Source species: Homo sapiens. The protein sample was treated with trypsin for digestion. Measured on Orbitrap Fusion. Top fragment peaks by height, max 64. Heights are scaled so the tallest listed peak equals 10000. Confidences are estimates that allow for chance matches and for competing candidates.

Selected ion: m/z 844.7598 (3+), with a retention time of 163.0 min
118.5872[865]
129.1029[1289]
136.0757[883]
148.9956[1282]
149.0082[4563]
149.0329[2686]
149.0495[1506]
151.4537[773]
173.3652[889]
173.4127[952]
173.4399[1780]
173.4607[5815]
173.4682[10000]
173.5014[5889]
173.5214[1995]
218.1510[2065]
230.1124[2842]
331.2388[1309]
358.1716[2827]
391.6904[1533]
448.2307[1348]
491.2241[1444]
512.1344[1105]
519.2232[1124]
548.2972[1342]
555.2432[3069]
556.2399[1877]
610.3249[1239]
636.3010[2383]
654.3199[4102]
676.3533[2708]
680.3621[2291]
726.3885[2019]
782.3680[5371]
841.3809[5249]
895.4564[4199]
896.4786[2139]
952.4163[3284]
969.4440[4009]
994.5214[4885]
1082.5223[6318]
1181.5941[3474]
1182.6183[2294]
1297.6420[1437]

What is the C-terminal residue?
Lysine, K.

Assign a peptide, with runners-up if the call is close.
PGSPTDVQLVTQQVIQC(+58.01)AYDIAK, 99%

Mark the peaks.
218.15 y2; 331.24 y3; 680.36 y6; 841.38 y7; 969.44 y8; 1082.52 y9; 1181.59 y10; 555.24 b6; 654.32 b7; 782.37 b8; 895.46 b9; 994.52 b10; 129.10 y1-H2O; 952.42 y8-NH3; 636.30 b7-H2O; 230.11 int. TQ; 358.17 int. TQQ; 136.08 immonium Y

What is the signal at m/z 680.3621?
The ion observed at m/z 680.3621 is y6. It represents the last 6 residues (AYDIAK), charge 1+.

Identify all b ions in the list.
b6, b7, b8, b9 and b10.

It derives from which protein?
ARF GTPase-activating protein GIT2 (GIT2, Q14161), residues 722 to 744.